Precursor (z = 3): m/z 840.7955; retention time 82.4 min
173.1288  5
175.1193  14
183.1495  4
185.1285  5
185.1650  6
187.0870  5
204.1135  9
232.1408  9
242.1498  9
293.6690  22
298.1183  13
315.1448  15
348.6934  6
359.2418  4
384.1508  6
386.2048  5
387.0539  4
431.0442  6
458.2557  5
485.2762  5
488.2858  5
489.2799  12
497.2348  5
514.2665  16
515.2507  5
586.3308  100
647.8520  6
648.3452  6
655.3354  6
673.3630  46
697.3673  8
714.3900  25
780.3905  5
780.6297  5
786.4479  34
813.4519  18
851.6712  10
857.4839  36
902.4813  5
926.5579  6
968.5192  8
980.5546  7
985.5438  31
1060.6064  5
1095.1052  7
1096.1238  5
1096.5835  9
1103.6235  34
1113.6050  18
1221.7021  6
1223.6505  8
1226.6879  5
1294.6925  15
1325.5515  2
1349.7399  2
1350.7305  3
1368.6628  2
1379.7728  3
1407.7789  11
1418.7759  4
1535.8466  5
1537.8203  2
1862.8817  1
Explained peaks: 175.1193 [y1+], 185.1285 [internal LA], 242.1498 [internal LQ], 298.1183 [b2-NH3+], 315.1448 [b2+], 359.2418 [y3+], 488.2858 [y4+], 647.8520 [b12++], 673.3630 [y6+], 786.4479 [y7+], 857.4839 [y8+], 968.5192 [y9-NH3+], 985.5438 [y9+], 1095.1052 [y21-NH3++], 1096.5835 [y10-NH3+], 1103.6235 [y21++], 1113.6050 [y10+], 1223.6505 [b11+], 1226.6879 [y11+], 1294.6925 [b12+], 1407.7789 [b13+], 1535.8466 [b14+]
Interpretation: WQSSSPRPLALALQQALGQELAR (99%)
Molecular formula: C111H182N34O33 | Monoisotopic mass: 2519.3609 Da | Precursor mass error: +1.5 ppm | Share of listed intensity explained: 48% | Order not shown by the fragments: W1-Q2, S3-L11, G18-Q19, L21-A22

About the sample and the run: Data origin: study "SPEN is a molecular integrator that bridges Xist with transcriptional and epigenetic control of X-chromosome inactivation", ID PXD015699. Sample source (organism): Mus musculus. Sample conditions: material: nuclear extract; extract: GFP-trap immunoprecipitate. Proteins were proteolysed with trypsin. Measured on Q Exactive HF-X (HCD).